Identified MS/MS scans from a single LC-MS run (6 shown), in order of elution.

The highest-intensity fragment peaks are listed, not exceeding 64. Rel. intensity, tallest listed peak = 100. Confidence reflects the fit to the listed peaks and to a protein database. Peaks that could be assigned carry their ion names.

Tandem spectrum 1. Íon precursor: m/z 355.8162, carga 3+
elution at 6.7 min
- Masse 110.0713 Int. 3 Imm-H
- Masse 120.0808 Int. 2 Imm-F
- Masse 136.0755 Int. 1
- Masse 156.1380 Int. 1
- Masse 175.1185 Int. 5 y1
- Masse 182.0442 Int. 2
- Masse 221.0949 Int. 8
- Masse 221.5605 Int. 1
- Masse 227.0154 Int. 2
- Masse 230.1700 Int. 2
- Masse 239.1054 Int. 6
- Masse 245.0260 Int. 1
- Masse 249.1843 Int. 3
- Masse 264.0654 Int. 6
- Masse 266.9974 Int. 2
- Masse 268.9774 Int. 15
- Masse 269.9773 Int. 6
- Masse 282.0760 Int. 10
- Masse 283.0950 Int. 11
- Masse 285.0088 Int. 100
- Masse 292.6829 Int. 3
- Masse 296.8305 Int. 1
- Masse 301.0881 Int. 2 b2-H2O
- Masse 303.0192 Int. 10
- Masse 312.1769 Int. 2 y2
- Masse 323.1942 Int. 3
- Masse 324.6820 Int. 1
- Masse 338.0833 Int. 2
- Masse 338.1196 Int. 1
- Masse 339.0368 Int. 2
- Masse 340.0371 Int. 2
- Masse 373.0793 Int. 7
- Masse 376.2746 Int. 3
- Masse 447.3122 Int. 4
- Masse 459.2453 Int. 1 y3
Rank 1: [Acetyl]-M[Oxidation]EC[Carbamidomethyl]QFHR (prob. 0.85) or another sequence or form (prob. 0.15)
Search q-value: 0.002

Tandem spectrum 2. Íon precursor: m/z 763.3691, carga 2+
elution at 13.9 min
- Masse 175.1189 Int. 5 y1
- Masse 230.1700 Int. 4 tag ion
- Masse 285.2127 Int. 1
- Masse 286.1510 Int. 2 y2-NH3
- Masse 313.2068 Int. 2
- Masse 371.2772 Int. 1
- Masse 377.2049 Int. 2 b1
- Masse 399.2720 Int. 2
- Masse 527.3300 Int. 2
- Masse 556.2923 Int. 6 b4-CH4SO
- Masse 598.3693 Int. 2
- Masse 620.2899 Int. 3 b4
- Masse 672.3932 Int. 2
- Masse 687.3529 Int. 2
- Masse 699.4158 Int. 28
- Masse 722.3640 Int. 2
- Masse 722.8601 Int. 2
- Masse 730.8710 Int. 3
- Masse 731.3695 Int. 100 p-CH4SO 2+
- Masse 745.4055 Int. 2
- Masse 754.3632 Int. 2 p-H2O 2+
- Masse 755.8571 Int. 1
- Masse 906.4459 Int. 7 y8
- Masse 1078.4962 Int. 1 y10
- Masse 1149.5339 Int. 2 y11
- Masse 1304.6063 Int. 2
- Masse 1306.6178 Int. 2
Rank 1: [TMT6plex]-M[Oxidation]AGDGMNSTIQR (prob. 0.90)
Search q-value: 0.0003

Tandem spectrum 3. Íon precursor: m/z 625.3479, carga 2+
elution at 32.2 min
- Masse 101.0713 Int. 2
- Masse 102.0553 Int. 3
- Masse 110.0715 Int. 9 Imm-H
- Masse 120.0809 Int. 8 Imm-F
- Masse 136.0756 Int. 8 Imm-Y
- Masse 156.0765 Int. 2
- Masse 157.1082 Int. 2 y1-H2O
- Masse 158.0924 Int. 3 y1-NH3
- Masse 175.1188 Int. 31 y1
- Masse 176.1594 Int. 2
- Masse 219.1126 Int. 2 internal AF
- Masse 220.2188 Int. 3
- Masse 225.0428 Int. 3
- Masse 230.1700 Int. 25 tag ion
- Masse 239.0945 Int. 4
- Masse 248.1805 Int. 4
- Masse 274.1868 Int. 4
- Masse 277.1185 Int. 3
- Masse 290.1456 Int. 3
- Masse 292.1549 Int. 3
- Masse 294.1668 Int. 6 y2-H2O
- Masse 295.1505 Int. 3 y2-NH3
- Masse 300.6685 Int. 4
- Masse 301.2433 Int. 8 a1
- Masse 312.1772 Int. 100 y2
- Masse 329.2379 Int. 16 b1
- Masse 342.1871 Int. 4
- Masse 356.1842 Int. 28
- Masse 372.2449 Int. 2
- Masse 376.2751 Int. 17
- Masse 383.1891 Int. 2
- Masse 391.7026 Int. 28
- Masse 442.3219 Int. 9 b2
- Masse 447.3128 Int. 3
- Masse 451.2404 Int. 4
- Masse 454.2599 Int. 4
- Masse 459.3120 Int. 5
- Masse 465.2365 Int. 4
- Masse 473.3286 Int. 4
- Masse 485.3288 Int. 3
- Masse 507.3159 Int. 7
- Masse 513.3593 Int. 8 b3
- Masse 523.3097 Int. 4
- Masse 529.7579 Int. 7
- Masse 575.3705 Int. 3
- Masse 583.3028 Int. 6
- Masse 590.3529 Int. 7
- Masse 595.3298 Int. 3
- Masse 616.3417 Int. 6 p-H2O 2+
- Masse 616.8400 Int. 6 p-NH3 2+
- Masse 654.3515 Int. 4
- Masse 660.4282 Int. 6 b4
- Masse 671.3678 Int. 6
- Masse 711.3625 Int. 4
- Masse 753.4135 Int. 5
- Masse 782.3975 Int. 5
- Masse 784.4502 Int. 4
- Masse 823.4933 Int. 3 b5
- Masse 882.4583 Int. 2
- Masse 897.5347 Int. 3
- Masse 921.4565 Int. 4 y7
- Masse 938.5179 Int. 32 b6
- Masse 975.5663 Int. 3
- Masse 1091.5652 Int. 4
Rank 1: [TMT6plex]-VLAFYDHR (prob. 0.99)
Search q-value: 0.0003
Probably mixed in: [TMT6plex]-SHEQAFEYM[Oxidation]MK[TMT6plex]/3 at m/z 625.64, with y1 376.2751, b2 454.2599, y2 507.3159, b3 583.3028, y3 654.3515, b4 711.3625, b5 782.3975

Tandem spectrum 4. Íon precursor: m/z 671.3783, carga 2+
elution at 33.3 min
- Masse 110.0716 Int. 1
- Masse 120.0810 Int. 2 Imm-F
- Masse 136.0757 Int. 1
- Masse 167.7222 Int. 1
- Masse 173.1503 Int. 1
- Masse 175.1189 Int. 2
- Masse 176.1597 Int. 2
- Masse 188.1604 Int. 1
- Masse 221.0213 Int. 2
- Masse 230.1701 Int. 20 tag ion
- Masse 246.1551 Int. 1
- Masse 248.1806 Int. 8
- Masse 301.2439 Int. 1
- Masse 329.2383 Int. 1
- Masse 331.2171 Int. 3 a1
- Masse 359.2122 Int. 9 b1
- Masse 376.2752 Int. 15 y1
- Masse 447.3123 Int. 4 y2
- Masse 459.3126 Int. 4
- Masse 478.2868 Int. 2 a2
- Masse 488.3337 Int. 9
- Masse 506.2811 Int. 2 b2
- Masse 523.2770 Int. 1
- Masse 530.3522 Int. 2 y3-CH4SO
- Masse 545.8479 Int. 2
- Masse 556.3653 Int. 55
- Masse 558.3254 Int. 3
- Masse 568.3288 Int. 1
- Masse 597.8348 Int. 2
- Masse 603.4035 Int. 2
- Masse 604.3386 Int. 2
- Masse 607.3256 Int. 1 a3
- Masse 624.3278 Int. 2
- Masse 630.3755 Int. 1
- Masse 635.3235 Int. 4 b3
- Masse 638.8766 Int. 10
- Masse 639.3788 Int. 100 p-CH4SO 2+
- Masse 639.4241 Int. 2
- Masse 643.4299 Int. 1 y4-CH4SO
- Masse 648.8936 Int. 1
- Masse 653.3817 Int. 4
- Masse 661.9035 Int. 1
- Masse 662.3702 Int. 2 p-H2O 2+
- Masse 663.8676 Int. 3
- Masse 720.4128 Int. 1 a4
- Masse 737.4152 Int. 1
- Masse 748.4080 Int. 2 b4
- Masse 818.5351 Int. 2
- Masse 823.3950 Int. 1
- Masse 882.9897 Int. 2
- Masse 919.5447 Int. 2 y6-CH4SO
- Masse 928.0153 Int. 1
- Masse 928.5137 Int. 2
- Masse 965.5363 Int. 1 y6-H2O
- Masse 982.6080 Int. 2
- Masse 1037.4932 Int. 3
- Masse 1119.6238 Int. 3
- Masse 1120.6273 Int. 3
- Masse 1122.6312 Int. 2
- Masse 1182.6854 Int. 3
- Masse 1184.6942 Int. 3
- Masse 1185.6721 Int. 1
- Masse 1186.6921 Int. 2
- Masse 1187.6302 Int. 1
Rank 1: [TMT6plex]-EFELM[Oxidation]AK[TMT6plex] (prob. 0.90)
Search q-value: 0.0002

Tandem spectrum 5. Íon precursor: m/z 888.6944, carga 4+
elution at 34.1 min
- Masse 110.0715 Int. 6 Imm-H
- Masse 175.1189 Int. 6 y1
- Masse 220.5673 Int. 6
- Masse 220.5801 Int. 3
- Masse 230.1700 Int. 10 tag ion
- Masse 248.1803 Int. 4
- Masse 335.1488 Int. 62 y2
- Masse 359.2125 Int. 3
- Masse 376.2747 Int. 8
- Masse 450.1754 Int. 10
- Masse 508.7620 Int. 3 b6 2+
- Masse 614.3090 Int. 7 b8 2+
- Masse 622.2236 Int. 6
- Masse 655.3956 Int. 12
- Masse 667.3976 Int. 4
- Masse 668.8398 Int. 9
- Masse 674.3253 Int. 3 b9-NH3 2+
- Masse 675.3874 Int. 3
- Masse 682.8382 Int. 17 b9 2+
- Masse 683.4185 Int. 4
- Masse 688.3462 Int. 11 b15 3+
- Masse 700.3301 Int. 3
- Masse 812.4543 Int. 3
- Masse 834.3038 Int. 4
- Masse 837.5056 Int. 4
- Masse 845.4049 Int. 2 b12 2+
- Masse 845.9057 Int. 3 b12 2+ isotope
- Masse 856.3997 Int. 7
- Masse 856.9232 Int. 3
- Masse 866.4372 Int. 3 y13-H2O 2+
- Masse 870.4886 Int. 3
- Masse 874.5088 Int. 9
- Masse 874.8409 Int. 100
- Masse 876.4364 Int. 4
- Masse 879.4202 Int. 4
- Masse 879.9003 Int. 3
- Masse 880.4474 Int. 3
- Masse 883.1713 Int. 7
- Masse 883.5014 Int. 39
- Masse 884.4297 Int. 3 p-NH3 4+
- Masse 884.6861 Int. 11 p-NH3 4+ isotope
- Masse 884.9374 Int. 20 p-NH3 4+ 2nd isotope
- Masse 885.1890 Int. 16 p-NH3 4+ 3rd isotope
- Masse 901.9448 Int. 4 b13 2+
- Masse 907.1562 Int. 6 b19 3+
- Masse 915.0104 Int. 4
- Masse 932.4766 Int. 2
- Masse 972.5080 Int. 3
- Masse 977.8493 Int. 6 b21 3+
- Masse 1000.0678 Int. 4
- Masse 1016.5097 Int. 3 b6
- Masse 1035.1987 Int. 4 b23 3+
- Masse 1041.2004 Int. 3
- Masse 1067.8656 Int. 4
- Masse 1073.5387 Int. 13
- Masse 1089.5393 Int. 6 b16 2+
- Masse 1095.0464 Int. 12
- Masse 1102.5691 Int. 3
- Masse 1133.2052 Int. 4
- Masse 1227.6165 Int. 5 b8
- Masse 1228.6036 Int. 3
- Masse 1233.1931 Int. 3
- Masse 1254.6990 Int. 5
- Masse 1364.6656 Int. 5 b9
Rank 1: [TMT6plex]-RLC[Carbamidomethyl]ENNPNHPNNIFIDAIK[TMT6plex]PDGDNC[Carbamidomethyl]R (prob. 0.90)
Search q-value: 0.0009

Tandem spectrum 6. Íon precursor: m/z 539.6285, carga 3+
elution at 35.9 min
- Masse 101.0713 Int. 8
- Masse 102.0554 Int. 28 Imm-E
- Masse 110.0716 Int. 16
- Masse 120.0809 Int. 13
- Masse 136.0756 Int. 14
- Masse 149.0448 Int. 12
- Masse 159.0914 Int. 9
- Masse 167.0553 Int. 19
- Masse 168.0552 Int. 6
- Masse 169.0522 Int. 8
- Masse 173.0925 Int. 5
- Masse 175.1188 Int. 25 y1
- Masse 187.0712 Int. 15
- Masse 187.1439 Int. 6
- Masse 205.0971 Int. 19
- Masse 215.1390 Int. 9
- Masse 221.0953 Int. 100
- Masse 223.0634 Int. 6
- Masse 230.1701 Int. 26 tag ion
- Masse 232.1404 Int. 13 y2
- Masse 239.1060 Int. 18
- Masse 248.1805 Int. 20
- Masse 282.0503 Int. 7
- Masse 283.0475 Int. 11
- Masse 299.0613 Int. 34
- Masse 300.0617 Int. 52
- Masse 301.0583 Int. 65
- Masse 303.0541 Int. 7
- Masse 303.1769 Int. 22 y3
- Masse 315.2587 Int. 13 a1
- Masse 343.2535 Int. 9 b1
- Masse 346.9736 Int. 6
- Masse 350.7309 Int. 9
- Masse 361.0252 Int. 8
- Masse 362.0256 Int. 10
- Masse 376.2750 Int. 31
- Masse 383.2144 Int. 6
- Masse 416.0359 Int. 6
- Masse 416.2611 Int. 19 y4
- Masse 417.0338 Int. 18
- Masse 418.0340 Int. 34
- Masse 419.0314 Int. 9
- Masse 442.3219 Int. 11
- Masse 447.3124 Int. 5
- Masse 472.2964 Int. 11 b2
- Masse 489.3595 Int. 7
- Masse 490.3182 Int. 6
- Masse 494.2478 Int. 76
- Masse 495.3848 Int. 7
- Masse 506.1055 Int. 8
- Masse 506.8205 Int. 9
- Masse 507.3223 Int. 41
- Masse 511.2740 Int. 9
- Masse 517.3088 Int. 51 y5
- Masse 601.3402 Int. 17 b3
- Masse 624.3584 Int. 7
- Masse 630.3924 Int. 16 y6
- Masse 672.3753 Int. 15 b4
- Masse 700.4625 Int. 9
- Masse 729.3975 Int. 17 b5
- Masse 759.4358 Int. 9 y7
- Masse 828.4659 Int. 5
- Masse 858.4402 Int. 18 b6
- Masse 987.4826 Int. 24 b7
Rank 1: [TMT6plex]-LEEAGEEITLAGR (prob. 0.99)
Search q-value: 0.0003

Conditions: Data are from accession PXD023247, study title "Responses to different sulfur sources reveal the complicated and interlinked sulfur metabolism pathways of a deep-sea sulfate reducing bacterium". Sample species: Oceanidesulfovibrio marinus. Sample conditions: run type: fraction series; strain: CS1; material: cells. Proteolysis: trypsin. Run on Q Exactive Plus, fragmented with HCD.